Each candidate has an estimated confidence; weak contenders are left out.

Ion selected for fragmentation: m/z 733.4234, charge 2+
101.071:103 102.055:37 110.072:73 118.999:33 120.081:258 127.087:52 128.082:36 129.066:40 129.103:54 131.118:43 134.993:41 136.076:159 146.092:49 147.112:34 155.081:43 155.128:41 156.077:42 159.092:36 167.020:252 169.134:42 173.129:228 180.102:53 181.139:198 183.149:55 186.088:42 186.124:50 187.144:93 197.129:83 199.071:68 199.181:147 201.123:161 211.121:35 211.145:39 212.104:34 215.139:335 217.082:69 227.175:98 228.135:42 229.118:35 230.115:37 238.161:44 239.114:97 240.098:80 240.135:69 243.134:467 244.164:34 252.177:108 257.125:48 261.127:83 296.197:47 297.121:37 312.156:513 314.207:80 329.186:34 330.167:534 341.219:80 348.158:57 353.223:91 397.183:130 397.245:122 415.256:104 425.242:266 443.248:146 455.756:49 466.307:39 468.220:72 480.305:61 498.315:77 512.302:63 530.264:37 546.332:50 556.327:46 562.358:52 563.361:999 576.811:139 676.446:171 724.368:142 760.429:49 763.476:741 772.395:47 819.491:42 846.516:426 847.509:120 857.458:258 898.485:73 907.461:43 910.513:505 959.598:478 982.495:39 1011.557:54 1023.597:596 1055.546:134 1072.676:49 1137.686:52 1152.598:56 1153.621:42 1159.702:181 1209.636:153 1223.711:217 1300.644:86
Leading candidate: IESILM[Oxidation]SLPLTAR[Label:13C(6)]
How sure: very high
PTMs: oxidation on M6 and a heavy SILAC label on R13
Calculated monoisotopic mass: 1464.8317 Da
Taxon: Homo sapiens
Residues the ladder does not order: I1-E2
Peak labels: 181.139 [y1], 252.177 [y2], 353.223 [y3], 466.307 [y4], 563.361 [y5], 676.446 [y6], 763.476 [y7], 910.513 [y8], 455.756 [y8 2+], 1023.597 [y9], 512.302 [y9 2+], 1223.711 [y11], 243.134 [b2], 330.167 [b3], 443.248 [b4], 556.327 [b5], 546.332 [y5-NH3], 846.516 [y8-CH4SO], 959.598 [y9-CH4SO], 480.305 [y9-CH4SO 2+], 1072.676 [y10-CH4SO], 312.156 [b3-H2O], 425.242 [b4-H2O], 772.395 [b7-H2O], 215.139 [a2], 415.256 [a4], 173.129 [int SI-CO], 183.149 [int LP-CO], 199.071 [int ES-H2O], 199.181 [int IL-CO], 201.123 [int SI], 211.145 [int LP], 217.082 [int ES], 227.175 [int IL], 261.127 [int LM[Oxidation]], 296.197 [int SIL-H2O], 314.207 [int SIL], 348.158 [int LM[Oxidation]S], 102.055 [imm. E]

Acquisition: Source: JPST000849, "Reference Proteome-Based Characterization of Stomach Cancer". The material is from Homo sapiens. Conditions of this sample: strain: SNU-1; material: cells; health: stomach cancer; fraction: fraction 7. Digestion protease: trypsin. These are HCD spectra acquired on Q Exactive.